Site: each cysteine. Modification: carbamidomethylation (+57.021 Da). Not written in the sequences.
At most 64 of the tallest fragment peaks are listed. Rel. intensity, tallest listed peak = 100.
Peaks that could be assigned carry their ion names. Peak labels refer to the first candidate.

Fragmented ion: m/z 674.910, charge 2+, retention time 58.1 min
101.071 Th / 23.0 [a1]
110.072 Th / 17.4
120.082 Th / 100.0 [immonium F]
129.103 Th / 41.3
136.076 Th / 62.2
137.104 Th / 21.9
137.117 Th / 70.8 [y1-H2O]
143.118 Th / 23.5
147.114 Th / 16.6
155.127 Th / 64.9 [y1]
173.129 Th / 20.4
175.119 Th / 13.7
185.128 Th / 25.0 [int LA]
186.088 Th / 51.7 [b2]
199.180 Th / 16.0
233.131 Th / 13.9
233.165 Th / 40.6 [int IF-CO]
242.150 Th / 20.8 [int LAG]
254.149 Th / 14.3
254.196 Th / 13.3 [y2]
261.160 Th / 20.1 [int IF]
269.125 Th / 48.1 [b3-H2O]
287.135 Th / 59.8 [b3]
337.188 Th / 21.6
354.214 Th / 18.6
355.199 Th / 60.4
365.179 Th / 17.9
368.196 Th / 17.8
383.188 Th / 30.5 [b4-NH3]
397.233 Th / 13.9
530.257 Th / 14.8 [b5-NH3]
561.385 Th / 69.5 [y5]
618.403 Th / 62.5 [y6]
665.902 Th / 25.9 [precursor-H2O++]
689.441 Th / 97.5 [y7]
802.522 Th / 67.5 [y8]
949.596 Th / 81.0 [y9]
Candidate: QGTIFLAGPPLVK(+8)
ID confidence: very strong, 99%
Cleavages seen: 9 of 12 | Protein: Methylcrotonoyl-CoA carboxylase beta chain, mitochondrial (MCCC2, Q9HCC0) | Observed mass: 1347.805 Da | Residues whose order the peaks leave open: Q1-G2, P9-L11

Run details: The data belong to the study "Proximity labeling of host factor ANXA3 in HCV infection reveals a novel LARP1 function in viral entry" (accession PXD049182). Sample conditions: organism: Homo sapiens; hepatitis C virus; strain: Huh7.5; material: cell lysate streptavidin pull-down; extract: biotinylated proteins, streptavidin enrichment, in-gel trypsin digest. The digesting enzyme was trypsin. Acquisition details: instrument Q Exactive, fragmentation HCD.